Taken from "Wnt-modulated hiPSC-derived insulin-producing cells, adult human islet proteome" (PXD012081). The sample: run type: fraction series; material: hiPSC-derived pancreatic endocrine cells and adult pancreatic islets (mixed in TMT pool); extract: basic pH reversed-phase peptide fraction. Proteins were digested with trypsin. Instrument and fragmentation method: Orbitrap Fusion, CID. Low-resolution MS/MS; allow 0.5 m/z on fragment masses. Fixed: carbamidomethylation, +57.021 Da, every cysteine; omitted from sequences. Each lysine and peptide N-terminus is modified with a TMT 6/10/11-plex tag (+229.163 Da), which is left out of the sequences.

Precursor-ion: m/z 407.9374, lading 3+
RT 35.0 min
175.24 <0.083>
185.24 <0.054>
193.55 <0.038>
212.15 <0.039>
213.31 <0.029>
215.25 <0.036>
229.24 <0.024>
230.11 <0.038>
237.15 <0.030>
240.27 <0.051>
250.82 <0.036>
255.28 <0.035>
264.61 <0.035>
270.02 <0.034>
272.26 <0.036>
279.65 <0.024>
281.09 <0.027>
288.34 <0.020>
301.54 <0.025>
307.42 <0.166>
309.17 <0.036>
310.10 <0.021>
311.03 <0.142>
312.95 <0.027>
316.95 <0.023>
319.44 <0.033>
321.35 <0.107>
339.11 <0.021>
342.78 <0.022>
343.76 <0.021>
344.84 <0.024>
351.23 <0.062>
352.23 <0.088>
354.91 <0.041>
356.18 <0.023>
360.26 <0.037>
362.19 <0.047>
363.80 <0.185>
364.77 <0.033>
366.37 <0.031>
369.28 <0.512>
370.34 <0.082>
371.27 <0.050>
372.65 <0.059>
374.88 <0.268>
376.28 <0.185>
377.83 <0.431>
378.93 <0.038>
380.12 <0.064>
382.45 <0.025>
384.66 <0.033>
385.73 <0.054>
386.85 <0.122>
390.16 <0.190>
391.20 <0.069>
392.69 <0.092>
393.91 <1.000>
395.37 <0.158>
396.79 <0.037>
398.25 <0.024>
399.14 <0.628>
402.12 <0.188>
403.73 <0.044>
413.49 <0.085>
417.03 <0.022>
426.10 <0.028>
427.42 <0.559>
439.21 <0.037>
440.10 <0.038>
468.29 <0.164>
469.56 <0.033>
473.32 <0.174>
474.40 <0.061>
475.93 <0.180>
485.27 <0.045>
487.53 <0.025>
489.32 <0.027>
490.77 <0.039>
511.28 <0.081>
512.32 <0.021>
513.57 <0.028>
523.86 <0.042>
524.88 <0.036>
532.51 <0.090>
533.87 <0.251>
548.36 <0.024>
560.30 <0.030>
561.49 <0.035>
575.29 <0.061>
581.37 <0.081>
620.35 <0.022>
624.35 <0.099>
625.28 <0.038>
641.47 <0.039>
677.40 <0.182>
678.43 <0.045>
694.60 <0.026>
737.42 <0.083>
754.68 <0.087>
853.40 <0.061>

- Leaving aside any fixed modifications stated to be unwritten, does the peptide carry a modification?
  Nope.

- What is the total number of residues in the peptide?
  Its length is 9 residues.

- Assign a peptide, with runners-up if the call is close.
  {"RAALLVPPR": 0.99}

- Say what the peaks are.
  y1 at 175.24, y2 at 272.26, b4²⁺ at 321.35, y3-NH3 at 352.23, y3 at 369.28, y3 13C at 370.34, b5²⁺ at 377.83, p-H2O³⁺ at 402.12, b6²⁺ at 427.42, y4 at 468.29, b7²⁺ at 475.93, b3-NH3 at 511.28, b3-NH3 13C at 512.32, y5 at 581.37, b4 at 641.47, y6 at 694.60, b5 at 754.68